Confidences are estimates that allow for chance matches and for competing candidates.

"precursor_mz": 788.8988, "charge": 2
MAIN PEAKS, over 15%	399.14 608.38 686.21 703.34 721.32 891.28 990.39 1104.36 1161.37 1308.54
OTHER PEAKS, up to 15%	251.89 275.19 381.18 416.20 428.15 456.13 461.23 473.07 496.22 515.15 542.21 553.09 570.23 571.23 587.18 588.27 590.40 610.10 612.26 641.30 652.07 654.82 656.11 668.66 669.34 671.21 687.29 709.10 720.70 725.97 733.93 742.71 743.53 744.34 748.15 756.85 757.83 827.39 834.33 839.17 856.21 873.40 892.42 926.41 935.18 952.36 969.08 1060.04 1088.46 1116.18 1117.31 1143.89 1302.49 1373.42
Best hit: [Carbamidomethyl]-NPFGNVGLLM[Oxidation]GEAGK (55%) / something unlisted (45%)
Observed mass: 1575.783 Da
Labelled peaks: 251.89 -> b2-NH3, 275.19 -> y3, 399.14 -> b3-NH3, 416.20 -> b3, 456.13 -> b4-NH3, 461.23 -> y5, 473.07 -> b4, 570.23 -> b5-NH3, 587.18 -> b5, 588.27 -> b5 isotope, 608.38 -> y6, 654.82 -> y13++, 669.34 -> b6-NH3, 686.21 -> b6, 687.29 -> b6 isotope, 703.34 -> y14++, 721.32 -> y7, 834.33 -> y8, 839.17 -> b8-NH3, 856.21 -> b8, 873.40 -> y9-H2O, 891.28 -> y9, 892.42 -> y9 isotope, 952.36 -> b9-NH3, 990.39 -> y10, 1088.46 -> a10, 1104.36 -> y11, 1116.18 -> b10, 1117.31 -> b10 isotope, 1161.37 -> y12, 1302.49 -> b12, 1308.54 -> y13, 1373.42 -> b13

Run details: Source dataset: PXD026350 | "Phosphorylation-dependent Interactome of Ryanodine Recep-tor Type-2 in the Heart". The sample material stems from Mus musculus. Recorded for this sample: material: heart ventricle lysate. The peptides come from proteins digested with trypsin. The spectra come from LTQ Orbitrap Discovery, and fragmentation was by CID. Fragment masses are of low resolution, good to about 0.5 m/z.